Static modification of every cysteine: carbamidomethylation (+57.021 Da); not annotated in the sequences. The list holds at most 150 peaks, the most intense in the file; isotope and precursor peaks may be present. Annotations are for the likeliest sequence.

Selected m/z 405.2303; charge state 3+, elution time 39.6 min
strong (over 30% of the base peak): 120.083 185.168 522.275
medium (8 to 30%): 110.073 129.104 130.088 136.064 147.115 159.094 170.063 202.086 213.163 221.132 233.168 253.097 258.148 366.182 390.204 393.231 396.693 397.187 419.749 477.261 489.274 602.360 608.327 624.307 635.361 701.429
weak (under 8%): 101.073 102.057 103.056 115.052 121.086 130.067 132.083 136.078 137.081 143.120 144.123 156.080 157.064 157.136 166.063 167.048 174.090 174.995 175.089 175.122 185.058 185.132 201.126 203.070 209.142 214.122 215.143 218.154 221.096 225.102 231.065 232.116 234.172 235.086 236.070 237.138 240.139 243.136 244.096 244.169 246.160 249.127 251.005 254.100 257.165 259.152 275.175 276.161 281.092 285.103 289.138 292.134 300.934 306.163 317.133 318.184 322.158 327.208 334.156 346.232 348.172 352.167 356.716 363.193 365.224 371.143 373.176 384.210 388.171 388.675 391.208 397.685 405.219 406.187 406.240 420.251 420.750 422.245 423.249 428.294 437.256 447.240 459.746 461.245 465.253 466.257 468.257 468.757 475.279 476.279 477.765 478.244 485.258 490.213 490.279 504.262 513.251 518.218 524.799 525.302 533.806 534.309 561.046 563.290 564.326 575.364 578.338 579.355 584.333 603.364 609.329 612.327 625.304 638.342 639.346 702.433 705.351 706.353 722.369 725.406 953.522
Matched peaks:
147.115 y1 +K
276.161 y2 +E
390.204 y3 +N
489.274 y4 +V
602.360 y5 +L
701.429 y6 +V
419.749 y7++ +H
953.522 y8 +D
477.261 y8++
533.806 y9++ +I
513.251 b4
612.327 b5 +V
725.406 b6 +L
129.104 y1-H2O
130.088 y1-NH3
258.148 y2-H2O
373.176 y3-NH3
468.257 y8-H2O++
524.799 y9-H2O++
233.168 a2
485.258 a4
327.208 int. LVN
352.167 int. DHV
366.182 int. IDH
465.253 int. IDHV
102.057 Imm-E
110.073 Imm-H
120.083 Imm-F
121.086 Imm-F iso1
234.172 a2 iso1
259.152 y2-H2O iso1
391.208 y3 iso1
420.251 y7++ iso1
420.750 y7++ iso2
466.257 int. IDHV iso1
468.757 y8-H2O++ iso1
477.765 y8++ iso1
490.279 y4 iso1
525.302 y9-H2O++ iso1
534.309 y9++ iso1
603.364 y5 iso1
702.433 y6 iso1
Best candidate: FIDHVLVNEK
Estimated probability: 99%
Calculated monoisotopic mass: 1212.6503 Da
Backbone bonds with an ion: 9 of 9
Protein match: Gluconeogenesis factor (mgfK, A0A291KGG2)
Position in protein: 249-258
Residues the ladder does not order: none

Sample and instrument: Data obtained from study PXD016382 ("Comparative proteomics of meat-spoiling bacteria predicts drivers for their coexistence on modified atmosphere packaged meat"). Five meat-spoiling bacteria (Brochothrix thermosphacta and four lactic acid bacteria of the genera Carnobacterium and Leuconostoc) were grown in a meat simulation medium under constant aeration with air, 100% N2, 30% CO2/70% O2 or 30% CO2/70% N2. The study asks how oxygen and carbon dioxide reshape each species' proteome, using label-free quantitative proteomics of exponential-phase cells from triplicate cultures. Conditions of this sample: material: bacterial cells; medium: meat simulation medium; time: exponential growth phase. The protease used was trypsin. Spectra were acquired by HCD fragmentation; the instrument was Q Exactive HF-X.